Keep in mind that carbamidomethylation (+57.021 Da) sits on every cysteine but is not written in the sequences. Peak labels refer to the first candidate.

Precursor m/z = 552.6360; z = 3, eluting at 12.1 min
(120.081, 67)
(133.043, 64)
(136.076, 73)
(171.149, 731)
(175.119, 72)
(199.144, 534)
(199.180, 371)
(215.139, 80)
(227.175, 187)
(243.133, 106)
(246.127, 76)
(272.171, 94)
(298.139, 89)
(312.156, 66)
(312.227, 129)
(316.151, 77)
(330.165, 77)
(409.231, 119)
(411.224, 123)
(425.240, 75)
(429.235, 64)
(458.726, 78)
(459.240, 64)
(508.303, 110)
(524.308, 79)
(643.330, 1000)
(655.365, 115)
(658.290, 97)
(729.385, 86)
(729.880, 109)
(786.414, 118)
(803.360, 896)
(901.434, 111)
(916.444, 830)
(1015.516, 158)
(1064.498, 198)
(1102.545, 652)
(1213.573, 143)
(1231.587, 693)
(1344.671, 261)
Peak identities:
y1: 175.12
y5: 643.33
y6: 803.36
y7: 916.44
y7++: 458.73
y8: 1015.52
y9: 1102.55
y10: 1231.59
y11: 1344.67
y12++: 729.39
b2: 199.14
b3: 312.23
y10-H2O: 1213.57
a2: 171.15
int. II-CO: 199.18
int. IE-CO: 215.14
int. II: 227.18
int. IE: 243.13
int. ESV-H2O: 298.14
int. IES-H2O: 312.16
int. ESV: 316.15
int. IES: 330.17
int. IESV: 429.24
imm. F: 120.08
imm. C(cam): 133.04
y12++ isotope: 729.88
Call: VVIIESVLCPSHFR
Estimated probability: 0.99
Modified residues: only the fixed ones | Chemical formula: C75H122N20O20S | Calculated mass: 1654.8865 Da | Backbone bonds with an ion: 9 of 13 | Residues whose order the peaks leave open: P10-F13

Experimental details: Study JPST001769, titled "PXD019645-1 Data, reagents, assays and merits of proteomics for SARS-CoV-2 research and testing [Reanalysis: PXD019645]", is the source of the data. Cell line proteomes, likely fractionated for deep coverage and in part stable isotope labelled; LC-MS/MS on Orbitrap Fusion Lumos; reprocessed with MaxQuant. Proteolysis was carried out with trypsin. Spectra from Orbitrap Fusion Lumos.